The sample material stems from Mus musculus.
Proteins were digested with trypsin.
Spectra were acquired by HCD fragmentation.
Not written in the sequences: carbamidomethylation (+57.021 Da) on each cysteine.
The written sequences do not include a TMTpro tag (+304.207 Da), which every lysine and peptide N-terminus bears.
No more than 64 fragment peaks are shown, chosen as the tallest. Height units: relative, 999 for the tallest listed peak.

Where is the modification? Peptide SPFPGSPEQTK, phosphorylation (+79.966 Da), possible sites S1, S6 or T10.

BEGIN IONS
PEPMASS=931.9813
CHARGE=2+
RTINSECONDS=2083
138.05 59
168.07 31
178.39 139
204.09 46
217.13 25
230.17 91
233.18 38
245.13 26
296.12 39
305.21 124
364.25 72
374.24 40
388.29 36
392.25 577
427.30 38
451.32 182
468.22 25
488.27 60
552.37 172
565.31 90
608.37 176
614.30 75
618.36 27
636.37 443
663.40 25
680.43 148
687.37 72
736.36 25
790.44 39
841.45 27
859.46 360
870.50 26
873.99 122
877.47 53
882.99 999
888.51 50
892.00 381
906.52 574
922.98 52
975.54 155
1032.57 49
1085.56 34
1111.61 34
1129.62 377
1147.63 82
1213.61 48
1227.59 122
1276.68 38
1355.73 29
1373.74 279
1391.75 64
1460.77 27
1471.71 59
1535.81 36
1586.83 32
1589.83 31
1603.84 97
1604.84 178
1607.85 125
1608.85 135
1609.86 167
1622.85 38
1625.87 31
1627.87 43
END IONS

The modification is located at S6, i.e. SPFPGS[Phospho]PEQTK. Looking at y2 at 552.37, y3 at 680.43 and y5 at 906.52, the match is with S6, not with T10. b1 at 392.25, b3 at 636.37 and y8 at 1227.59: consistent with S6, not with S1.

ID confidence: near certain, 99%
Interpreted peaks:
217.13 int PF-CO
245.13 int PF
305.21 cleaved tag
364.25 a1
392.25 b1
451.32 y1
488.27 y6-H3PO4 2+
552.37 y2
565.31 y8-H3PO4 2+
608.37 a3
614.30 y8 2+
618.36 b3-H2O
636.37 b3
663.40 y3-NH3
680.43 y3
687.37 y10-H3PO4 2+
736.36 y10 2+
790.44 b5
859.46 b6-H3PO4
882.99 p-H3PO4 2+
888.51 y5-H2O
906.52 y5
922.98 p-H2O 2+
975.54 y6-H3PO4
1032.57 y7-H3PO4
1085.56 b8-H3PO4
1129.62 y8-H3PO4
1213.61 b9-H3PO4
1227.59 y8
1276.68 y9-H3PO4
1373.74 y10-H3PO4
1471.71 y10